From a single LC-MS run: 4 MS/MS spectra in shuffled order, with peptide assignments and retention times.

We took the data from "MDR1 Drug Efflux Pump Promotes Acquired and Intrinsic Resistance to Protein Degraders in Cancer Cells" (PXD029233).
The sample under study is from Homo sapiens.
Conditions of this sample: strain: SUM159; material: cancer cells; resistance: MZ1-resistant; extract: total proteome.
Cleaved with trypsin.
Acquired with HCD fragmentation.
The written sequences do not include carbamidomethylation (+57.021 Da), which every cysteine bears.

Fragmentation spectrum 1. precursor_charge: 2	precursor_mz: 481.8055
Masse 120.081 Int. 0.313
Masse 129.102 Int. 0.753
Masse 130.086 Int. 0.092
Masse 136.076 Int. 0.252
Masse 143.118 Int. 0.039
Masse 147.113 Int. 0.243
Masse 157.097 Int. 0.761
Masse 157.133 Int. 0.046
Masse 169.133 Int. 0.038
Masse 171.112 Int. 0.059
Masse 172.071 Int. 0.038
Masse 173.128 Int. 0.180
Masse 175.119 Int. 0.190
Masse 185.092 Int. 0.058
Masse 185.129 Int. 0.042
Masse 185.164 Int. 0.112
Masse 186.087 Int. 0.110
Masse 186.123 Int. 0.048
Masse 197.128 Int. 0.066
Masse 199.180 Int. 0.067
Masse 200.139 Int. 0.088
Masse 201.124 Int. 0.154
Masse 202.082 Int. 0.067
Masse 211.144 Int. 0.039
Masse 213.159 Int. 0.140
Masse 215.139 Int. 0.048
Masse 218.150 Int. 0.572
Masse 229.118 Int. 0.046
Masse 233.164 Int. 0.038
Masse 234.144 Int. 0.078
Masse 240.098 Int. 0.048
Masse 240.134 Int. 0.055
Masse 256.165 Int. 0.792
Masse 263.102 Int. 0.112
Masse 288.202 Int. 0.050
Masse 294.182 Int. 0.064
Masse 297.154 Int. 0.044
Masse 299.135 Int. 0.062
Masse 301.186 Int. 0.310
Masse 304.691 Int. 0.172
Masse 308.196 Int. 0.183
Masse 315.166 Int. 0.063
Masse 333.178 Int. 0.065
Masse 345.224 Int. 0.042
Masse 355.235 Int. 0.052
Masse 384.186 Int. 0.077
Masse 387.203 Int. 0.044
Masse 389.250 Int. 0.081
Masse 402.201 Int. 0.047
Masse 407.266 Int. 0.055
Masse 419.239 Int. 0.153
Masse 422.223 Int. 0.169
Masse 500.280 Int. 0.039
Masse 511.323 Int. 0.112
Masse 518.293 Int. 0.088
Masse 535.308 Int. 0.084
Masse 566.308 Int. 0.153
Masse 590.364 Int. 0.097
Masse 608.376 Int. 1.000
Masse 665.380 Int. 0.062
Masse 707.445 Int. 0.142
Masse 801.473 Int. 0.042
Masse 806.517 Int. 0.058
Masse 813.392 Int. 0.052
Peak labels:
a1+	129.102
y1-NH3+	130.086
y1+	147.113
b1+	157.097
internal VP-CO	169.133
y2-H2O+	186.123
internal VP	197.128
internal PL	211.144
b2+	256.165
internal VPP	294.182
y3+	301.186
y6++	304.691
internal PPL	308.196
b3+	355.235
internal VPPL	407.266
y5+	511.323
y6+	608.376
y7+	707.445
y8+	806.517
Best match: (+43.01)-IVVPPLPGK
Confidence: 0.90
RT: 163.6 min

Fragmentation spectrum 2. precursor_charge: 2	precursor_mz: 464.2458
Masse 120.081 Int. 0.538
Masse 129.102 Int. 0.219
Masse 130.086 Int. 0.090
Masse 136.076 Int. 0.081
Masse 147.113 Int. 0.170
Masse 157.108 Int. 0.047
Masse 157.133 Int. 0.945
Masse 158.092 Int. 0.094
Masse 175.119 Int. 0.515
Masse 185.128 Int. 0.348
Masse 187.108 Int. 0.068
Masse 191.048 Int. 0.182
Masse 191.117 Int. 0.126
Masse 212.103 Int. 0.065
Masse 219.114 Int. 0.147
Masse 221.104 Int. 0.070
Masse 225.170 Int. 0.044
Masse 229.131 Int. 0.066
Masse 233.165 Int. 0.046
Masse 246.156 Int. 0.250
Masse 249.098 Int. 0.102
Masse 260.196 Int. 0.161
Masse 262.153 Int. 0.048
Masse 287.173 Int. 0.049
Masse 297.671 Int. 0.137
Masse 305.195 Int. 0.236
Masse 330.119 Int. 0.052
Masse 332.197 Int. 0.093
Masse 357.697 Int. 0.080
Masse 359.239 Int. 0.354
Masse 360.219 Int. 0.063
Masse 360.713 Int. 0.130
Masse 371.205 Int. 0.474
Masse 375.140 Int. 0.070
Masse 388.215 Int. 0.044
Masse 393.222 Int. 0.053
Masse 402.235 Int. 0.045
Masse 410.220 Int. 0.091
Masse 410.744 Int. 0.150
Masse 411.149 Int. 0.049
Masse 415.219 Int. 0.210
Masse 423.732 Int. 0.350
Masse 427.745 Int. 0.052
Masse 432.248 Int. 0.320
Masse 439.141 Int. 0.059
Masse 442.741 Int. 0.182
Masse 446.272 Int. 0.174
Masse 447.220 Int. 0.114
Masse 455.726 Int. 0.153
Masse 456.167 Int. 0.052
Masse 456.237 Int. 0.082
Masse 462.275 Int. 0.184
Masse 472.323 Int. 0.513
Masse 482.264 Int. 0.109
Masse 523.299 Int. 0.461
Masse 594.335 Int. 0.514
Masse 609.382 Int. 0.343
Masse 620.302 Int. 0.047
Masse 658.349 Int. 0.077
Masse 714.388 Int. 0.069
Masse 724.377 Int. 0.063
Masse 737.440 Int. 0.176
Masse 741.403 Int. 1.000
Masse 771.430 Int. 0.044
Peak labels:
y1-H2O+	157.108
y1-NH3+	158.092
y1+	175.119
b1+	191.048
y2-NH3+	229.131
y2+	246.156
y5++	305.195
y3+	359.239
y6-NH3++	360.713
precursor-CH4SO++	432.248
b3-NH3+	439.141
precursor-NH3++	455.726
b3+	456.167
y4+	472.323
y5+	609.382
y6+	737.440
Best match: (+43.01)-M(+15.99)QHLIAR
Confidence: 0.90
RT: 20.2 min

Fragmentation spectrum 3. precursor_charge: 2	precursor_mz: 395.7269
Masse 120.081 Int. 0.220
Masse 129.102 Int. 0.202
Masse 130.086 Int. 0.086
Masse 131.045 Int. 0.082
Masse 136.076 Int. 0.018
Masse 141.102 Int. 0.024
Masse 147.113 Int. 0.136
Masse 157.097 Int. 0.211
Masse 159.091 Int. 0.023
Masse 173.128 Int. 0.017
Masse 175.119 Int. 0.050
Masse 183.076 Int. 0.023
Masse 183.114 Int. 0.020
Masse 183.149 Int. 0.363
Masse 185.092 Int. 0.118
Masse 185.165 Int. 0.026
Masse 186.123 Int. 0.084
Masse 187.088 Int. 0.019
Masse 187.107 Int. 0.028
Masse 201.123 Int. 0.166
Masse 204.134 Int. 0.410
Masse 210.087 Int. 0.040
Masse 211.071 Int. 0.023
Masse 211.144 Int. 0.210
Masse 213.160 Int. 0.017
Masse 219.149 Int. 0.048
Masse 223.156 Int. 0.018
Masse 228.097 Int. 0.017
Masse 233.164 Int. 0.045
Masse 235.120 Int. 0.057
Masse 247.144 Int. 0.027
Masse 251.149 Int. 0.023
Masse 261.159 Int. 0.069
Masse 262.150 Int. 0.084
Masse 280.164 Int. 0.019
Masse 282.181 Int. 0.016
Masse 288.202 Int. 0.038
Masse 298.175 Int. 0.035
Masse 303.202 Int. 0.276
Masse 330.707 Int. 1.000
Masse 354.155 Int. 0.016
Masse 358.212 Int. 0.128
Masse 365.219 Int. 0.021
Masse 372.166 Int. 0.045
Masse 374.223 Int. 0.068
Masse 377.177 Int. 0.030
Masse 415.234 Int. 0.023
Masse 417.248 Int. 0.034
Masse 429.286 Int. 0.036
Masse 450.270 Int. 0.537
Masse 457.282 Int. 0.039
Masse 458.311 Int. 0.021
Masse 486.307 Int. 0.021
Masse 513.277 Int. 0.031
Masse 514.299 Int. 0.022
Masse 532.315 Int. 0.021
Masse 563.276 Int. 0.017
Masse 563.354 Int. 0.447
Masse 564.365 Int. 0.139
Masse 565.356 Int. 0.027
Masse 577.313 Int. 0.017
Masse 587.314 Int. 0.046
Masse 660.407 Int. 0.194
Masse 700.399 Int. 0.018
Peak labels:
immonium F	120.081
y1-H2O+	129.102
y1-NH3+	130.086
b1+	131.045
y1+	147.113
internal VG	157.097
internal PL-CO	183.149
y2-H2O+	186.123
y2-NH3+	187.107
y2+	204.134
b2-H2O+	210.087
internal PL	211.144
internal FV-CO	219.149
b2+	228.097
internal LF-CO	233.164
internal FV	247.144
internal LF	261.159
y5++	282.181
y3+	303.202
y6++	330.707
internal PLF	358.212
internal LFVG	417.248
y4+	450.270
internal PLFV	457.282
internal PLFVG	514.299
y5+	563.354
b5+	587.314
y6+	660.407
Best match: (+43.01)-SPLFVGK
Confidence: 0.90
RT: 105.4 min

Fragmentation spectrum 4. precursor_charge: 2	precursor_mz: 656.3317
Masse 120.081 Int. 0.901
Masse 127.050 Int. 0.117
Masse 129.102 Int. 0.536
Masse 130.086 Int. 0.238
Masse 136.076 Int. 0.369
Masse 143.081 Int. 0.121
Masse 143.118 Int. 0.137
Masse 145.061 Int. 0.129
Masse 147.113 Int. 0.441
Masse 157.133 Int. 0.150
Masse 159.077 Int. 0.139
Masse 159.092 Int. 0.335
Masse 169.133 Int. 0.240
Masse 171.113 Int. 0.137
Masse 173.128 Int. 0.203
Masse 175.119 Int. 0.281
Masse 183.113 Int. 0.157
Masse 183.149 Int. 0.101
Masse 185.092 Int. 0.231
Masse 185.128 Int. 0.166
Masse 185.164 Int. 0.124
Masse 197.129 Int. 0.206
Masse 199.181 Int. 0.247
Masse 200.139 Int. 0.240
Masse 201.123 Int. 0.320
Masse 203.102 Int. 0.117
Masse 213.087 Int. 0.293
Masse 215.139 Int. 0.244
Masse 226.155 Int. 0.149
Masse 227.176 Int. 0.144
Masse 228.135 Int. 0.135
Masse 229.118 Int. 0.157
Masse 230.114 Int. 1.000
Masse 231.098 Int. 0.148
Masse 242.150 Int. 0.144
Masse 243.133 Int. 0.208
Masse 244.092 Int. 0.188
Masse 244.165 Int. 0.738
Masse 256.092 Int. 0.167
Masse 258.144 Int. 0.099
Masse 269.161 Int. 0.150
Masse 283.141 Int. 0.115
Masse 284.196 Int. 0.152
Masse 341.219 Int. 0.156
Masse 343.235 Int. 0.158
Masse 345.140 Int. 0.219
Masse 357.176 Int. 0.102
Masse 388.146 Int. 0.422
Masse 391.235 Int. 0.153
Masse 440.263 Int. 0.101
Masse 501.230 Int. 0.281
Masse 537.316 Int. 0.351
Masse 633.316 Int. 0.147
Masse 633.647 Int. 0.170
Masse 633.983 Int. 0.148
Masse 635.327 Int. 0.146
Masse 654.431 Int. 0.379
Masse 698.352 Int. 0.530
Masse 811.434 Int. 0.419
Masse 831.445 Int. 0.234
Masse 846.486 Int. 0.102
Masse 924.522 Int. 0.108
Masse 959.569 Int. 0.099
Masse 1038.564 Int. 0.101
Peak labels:
immonium F	120.081
y1-H2O+	129.102
y1-NH3+	130.086
immonium Y	136.076
b1+	145.061
y1+	147.113
y2-H2O+	226.155
y2+	244.165
b2-H2O+	256.092
internal LGS	258.144
internal LLG	284.196
internal NLL	341.219
internal ENL	357.176
b3+	388.146
y3+	391.235
b4+	501.230
y6+	698.352
y7+	811.434
y8+	924.522
y9+	1038.564
Best match: (+43.01)-TENLLGSYFPK
Confidence: 0.90
RT: 188.4 min